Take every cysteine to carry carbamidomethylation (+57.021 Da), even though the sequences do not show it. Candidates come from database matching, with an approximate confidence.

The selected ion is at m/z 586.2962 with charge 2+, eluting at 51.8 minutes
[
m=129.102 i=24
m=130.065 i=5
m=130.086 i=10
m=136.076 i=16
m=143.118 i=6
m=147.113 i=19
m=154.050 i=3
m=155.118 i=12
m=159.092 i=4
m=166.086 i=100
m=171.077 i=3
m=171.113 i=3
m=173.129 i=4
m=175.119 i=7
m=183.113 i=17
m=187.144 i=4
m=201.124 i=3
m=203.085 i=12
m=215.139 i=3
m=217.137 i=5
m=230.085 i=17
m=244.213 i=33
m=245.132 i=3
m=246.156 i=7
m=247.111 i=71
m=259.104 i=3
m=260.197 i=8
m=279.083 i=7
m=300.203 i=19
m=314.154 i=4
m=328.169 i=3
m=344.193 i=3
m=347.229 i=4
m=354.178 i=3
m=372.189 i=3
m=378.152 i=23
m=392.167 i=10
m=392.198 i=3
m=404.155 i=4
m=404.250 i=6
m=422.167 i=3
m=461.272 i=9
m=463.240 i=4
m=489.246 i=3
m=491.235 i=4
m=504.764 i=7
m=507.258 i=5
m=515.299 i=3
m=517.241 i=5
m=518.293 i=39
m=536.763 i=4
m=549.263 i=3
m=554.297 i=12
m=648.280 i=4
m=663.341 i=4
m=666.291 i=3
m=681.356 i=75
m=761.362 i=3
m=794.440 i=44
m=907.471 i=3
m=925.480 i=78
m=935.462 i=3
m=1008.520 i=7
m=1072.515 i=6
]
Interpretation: VM[Oxidation]MLYGGGSIK
Estimated probability: 0.50
Other candidates: VM[Oxidation]MIYGGGSIK (0.50)
Measured neutral mass: 1170.578 Da
Ions assigned for the first candidate: y1 147.113; y2 260.197; y3 347.229; y4 404.250; y5 461.272; y6 518.293; y7 681.356; y8 794.440; y9 925.480; y9^2 463.240; y10 1072.515; y10^2 536.763; b2 247.111; b3 378.152; b4 491.235; y1-H2O 129.102; y1-NH3 130.086; y7-H2O 663.341; y9-H2O 907.471; y10-CH4SO 1008.520; y10-CH4SO^2 504.764; b2-CH4SO 183.113; b3-CH4SO 314.154; b8-CH4SO 761.362; precursor-CH4SO^2 554.297; internal SI-CO 173.129; internal SI 201.124; internal ML-CO 217.137; internal ML 245.132; internal GGGS 259.104; internal M[Oxidation]M 279.083; internal M[Oxidation]ML 392.167; Y immonium 136.076

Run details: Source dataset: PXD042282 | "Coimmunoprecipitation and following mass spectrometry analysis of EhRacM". Sample organism: Entamoeba histolytica HM-1:IMSS. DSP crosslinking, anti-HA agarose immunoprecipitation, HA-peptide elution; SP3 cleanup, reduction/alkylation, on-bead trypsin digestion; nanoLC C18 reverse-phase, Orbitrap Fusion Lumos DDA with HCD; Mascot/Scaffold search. Conditions of this sample: strain: HM-1:IMSS; material: trophozoites; genotype: empty vector (pEhEx-HA mock); treatment: DSP crosslinking; medium: BIS medium; extract: anti-HA co-immunoprecipitation eluate. Enzyme: trypsin. Instrument for these spectra: Orbitrap Fusion Lumos.